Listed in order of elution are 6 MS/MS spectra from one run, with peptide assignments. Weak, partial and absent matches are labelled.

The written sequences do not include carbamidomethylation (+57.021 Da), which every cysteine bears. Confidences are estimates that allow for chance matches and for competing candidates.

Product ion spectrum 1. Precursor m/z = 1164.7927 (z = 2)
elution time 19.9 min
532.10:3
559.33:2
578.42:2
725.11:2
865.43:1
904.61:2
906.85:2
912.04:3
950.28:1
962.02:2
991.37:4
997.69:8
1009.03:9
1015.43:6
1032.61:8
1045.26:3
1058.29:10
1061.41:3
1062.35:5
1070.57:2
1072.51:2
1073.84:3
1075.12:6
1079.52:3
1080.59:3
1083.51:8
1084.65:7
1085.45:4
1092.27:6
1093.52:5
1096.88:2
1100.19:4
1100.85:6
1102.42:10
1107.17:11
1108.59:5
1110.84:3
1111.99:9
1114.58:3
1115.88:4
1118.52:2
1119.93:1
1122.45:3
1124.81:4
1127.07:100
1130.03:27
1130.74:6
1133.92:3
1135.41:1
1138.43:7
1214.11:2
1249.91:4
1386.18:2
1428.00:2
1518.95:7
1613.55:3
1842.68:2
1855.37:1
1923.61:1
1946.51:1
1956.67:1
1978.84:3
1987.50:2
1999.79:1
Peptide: not identified
Neutral mass: 2327.571 Da

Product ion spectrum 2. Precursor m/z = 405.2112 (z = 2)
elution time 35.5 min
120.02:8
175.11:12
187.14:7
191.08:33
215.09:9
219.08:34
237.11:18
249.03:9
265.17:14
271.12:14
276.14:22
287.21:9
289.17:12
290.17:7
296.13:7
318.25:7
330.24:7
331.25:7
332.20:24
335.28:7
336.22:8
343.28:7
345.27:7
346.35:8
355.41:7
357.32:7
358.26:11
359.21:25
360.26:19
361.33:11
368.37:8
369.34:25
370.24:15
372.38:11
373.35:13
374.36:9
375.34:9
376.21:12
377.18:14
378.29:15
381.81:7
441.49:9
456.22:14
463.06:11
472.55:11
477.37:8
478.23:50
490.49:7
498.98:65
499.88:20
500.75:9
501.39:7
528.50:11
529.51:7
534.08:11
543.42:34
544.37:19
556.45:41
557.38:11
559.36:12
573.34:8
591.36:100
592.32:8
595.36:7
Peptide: AFLSDTR
Match probability: 65%
Neutral mass: 808.408 Da
Fragment ions: F immonium 120.02, y1 175.11, a2 191.08, b2 219.08, y2 276.14, y5^2+ 296.13, b3 332.20, y4 478.23, y5-18 573.34, y5 591.36, y5 iso1 592.32

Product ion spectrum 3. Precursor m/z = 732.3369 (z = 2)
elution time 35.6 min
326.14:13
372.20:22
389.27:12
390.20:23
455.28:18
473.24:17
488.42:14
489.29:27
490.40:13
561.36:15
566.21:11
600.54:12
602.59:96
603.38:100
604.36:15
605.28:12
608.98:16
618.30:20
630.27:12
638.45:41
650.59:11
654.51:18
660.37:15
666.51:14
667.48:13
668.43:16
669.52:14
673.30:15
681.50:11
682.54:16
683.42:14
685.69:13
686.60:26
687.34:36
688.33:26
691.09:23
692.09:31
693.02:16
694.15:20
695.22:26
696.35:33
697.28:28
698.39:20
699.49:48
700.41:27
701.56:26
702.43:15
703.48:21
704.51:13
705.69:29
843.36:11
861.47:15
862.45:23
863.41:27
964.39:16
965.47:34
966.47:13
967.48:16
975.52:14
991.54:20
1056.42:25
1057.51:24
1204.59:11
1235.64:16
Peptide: not identified
Neutral mass: 1462.659 Da

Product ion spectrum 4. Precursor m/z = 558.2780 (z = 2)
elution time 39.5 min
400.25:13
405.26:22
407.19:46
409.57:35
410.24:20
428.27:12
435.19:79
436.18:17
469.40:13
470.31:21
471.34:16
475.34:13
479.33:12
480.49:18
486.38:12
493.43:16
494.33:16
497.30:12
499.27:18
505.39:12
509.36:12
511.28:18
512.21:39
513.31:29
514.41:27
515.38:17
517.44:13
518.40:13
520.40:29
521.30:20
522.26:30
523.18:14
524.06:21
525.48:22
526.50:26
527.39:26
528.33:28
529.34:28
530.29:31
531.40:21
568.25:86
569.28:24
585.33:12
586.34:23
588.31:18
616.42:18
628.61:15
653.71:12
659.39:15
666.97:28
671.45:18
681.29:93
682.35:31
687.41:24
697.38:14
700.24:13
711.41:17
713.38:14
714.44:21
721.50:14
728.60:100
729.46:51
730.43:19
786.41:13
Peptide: (pyro)-QSVHLYTER
Match probability: 50%
Neutral mass: 1114.541 Da
Fragment ions: y3 405.26, y6^2+ 409.57, b4 435.19, b4 iso1 436.18, b5-18 530.29, y4 568.25, y4 iso1 569.28, y5 681.29, y5 iso1 682.35, b6 711.41

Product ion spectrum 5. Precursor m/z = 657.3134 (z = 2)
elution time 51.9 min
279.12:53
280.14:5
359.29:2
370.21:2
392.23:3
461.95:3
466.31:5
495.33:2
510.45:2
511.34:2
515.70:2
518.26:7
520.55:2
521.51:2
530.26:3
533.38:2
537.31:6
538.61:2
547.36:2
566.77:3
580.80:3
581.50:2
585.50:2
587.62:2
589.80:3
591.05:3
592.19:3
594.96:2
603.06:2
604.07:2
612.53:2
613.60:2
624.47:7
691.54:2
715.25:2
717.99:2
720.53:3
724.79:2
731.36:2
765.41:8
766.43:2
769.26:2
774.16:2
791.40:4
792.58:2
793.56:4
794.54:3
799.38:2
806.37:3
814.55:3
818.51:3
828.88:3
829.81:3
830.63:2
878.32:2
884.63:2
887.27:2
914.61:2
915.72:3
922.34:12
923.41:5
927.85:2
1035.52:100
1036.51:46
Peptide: RAAEYEAMIPY
Match probability: 80%
Neutral mass: 1312.612 Da
Fragment ions: y2 279.12, y3 392.23, b7 791.40, b7 iso1 792.58, b8 922.34, b8 iso1 923.41, b9 1035.52, b9 iso1 1036.51

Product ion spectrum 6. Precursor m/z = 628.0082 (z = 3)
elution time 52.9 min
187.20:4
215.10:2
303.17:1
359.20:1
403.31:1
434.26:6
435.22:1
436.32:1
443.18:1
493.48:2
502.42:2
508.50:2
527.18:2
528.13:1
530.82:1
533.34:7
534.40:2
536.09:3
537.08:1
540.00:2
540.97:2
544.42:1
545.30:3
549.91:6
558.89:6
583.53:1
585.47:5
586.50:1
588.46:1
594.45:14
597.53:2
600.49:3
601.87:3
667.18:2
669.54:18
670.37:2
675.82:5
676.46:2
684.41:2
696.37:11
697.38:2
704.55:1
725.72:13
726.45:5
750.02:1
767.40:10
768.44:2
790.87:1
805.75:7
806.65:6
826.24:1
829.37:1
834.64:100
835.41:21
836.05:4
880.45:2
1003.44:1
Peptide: TLGCLPVANIENLKPDK
Match probability: 90%
Modifications: only the fixed ones; Molecular formula: C82H140N22O26S; Protein match: T-complex protein 1 subunit delta (TCDM_09015, V5AR01); Neutral mass: 1881.003 Da; Residues the ladder does not order: G3-C4, P6-A8, N9-N12, L13-K17
Fragment ions: a2 187.20, b2 215.10, y9^2+ 536.09, b5 545.30, y16^3+ 594.45, y5 600.49, y12^2+ 669.54, y6-18 696.37, y13^2+ 725.72, y15^2+ 834.64

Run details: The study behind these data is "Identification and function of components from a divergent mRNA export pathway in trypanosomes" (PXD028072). The material is from Trypanosoma cruzi Dm28c. Protease used: trypsin. Note that the instrument was LTQ Orbitrap XL ETD. Fragment tolerance: 0.5 m/z.